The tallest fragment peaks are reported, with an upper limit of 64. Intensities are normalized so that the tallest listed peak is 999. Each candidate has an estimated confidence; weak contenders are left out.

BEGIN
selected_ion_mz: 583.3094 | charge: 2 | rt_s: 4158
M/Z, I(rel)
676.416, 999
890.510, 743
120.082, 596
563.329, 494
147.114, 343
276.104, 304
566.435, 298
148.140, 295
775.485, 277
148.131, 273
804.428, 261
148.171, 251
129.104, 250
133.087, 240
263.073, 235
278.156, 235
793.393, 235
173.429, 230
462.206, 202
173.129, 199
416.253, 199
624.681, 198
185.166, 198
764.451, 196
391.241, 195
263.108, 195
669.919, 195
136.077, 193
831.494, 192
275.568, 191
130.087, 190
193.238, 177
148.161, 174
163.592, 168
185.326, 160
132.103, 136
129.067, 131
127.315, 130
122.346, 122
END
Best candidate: GAM(ox)DVITAIMK
Reliability: 99%
Other contenders: none in contention
Mods: oxidation on M3 | Precursor error: +13.7 ppm | Explained intensity: 40% | Cleavages seen: 8 of 10 | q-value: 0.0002
Peak annotations: 676.42 y6 | 890.51 y8 | 563.33 y5 | 147.11 y1 | 276.10 b3 | 775.49 y7 | 129.10 y1-H2O | 278.16 y2 | 391.24 y3 | 130.09 y1-NH3 | 129.07 b2

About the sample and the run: Proteolysis was carried out with trypsin. Note that the data were acquired on Orbitrap Fusion with HCD fragmentation.